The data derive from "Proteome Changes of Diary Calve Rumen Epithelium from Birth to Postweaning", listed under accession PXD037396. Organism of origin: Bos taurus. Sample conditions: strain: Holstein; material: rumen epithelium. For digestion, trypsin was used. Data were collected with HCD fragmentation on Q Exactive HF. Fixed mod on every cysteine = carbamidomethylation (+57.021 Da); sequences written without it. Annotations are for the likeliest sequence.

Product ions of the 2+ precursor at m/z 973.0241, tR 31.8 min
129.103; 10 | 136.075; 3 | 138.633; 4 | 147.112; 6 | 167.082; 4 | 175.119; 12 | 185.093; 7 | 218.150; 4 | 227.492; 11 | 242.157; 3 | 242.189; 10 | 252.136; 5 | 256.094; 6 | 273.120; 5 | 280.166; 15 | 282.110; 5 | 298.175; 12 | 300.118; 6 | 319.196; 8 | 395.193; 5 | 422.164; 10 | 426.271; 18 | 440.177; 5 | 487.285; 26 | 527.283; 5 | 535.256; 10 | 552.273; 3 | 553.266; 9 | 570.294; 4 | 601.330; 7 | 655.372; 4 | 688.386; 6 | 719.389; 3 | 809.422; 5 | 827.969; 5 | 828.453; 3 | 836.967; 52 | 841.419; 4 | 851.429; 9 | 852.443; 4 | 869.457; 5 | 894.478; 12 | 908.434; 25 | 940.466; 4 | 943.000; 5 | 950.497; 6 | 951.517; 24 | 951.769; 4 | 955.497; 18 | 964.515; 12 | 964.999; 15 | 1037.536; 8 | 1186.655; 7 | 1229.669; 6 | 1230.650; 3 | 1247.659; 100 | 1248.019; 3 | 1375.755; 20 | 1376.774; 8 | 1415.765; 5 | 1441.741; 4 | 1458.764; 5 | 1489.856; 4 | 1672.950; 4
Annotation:
147.112 y1 +K
218.150 y2 +A
319.196 y3 +T
487.285 y5 +PA
601.330 y6 +N
851.429 y8 +SY
950.497 y9 +V
1037.536 y10 +S
1247.659 y12 +PL
1375.755 y13 +K
688.386 y13++
1672.950 y16 +PSL
836.967 y16++
894.478 y17++ +D
273.120 b2 +R[Deamidated]D
570.294 b5 +PSL
1458.764 b13
129.103 y1-H2O
1229.669 y12-H2O
1230.650 y12-NH3
827.969 y16-H2O++
828.453 y16-NH3++
256.094 b2-NH3
440.177 b4-NH3
552.273 b5-H2O
553.266 b5-NH3
1441.741 b13-NH3
964.515 precursor-NH3++
167.082 PS-H2O internal
185.093 PS internal
242.189 LK internal
280.166 PSL-H2O internal
282.110 DPS-H2O internal
298.175 PSL internal
300.118 DPS internal
426.271 PSLK internal
136.075 immonium Y
Best hit: R[Deamidated]DPSLKPLSVSYNPATAK (prob. 0.90)
Mods: citrullination on R1; Precursor mass error: +1.0 ppm; Share of listed intensity explained: 67%; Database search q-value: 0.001; Neutral mass: 1944.034 Da